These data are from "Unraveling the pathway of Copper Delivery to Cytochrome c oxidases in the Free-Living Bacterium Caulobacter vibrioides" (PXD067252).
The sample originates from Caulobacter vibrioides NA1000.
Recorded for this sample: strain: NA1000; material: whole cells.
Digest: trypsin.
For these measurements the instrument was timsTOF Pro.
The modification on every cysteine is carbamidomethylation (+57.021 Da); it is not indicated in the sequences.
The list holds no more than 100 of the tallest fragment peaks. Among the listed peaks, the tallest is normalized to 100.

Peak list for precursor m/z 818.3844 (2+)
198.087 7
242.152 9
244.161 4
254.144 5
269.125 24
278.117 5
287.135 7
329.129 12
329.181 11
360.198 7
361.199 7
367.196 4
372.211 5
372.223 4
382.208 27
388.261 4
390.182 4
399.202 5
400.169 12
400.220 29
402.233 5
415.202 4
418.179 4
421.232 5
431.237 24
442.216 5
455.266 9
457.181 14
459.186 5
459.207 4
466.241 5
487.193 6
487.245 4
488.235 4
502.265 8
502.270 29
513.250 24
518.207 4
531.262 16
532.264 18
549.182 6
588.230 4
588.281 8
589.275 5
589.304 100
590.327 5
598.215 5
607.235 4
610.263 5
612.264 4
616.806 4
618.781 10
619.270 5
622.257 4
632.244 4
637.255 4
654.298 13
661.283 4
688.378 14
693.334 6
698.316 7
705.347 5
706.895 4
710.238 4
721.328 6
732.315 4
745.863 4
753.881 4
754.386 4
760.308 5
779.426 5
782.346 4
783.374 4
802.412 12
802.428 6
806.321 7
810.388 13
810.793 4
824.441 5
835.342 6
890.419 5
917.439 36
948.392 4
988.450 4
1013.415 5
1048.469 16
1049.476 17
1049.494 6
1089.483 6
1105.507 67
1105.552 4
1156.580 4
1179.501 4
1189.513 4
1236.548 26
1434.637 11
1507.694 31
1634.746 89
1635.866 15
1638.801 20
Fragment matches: b3 = 242.152 | internal SAAG = 287.135 | b4 = 329.181 | y4 = 360.198 | a5 = 372.223 | b5-H2O = 382.208 | b5 = 400.220 | y5 = 431.237 | y6 = 502.270 | b6-H2O = 513.250 | b6 = 531.262 | b7 = 588.281 | y7 = 589.304 | y13-NH3(2+) = 610.263 | y13(2+) = 618.781 | y14(2+) = 654.298 | y8 = 688.378 | y9 = 802.412 | y10 = 917.439 | b10 = 948.392 | y11 = 1048.469 | y11 M+1 = 1049.476 | y12 = 1105.507 | y13 = 1236.548 | y16 = 1507.694
Assignment: GALSAMGMDNVSAAGAGR, 99%
Backbone bonds with an ion: 13 of 17; Measured neutral mass: 1634.754 Da